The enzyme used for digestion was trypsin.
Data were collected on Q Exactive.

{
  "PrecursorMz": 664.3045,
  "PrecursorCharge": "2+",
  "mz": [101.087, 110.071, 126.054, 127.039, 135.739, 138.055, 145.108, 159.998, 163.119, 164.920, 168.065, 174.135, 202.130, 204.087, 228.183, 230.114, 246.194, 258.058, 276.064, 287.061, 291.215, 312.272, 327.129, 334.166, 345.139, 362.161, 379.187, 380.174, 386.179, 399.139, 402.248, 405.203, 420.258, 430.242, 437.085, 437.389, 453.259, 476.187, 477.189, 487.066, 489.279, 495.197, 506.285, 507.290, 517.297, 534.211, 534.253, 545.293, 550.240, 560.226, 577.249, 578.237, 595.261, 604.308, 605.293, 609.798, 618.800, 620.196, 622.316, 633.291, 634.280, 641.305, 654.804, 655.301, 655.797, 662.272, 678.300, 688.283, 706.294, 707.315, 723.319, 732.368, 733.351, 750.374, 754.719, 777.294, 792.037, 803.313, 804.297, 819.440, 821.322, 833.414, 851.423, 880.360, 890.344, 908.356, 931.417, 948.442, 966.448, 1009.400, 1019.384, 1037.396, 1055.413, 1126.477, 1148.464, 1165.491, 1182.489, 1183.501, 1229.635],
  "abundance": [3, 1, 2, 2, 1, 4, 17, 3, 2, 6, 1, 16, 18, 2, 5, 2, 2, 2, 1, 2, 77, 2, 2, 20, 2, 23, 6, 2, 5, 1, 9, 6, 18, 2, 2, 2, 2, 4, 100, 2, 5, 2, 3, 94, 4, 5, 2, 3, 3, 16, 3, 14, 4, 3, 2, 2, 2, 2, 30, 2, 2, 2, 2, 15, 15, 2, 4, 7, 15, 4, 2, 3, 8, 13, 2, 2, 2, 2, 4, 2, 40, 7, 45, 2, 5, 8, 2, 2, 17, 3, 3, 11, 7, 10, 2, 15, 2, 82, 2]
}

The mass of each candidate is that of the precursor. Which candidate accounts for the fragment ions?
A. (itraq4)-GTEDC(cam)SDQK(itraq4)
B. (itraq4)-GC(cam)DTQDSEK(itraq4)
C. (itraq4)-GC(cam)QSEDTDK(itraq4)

B, i.e. (itraq4)-GC(cam)DTQDSEK(itraq4).

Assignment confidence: 0.99
Marked peaks: 145.108 [intact tag], 174.135 [a_1], 202.130 [b_1], 230.114 [internal TQ], 276.064 [internal C(cam)D], 291.215 [y_1], 327.129 [internal DTQ-H2O], 334.166 [a_2], 345.139 [internal DTQ], 362.161 [b_2], 402.248 [y_2-H2O], 420.258 [y_2], 477.189 [b_3], 489.279 [y_3-H2O], 507.290 [y_3], 550.240 [a_4], 560.226 [b_4-H2O], 578.237 [b_4], 604.308 [y_4-H2O], 605.293 [y_4-NH3], 622.316 [y_4], 655.301 [precursor-H2O 2+], 655.797 [precursor-NH3 2+], 678.300 [a_5], 688.283 [b_5-H2O], 706.294 [b_5], 732.368 [y_5-H2O], 733.351 [y_5-NH3], 750.374 [y_5], 803.313 [b_6-H2O], 804.297 [b_6-NH3], 821.322 [b_6], 833.414 [y_6-H2O], 851.423 [y_6], 880.360 [a_7], 890.344 [b_7-H2O], 908.356 [b_7], 948.442 [y_7-H2O], 966.448 [y_7], 1009.400 [a_8], 1019.384 [b_8-H2O], 1037.396 [b_8], 1126.477 [y_8]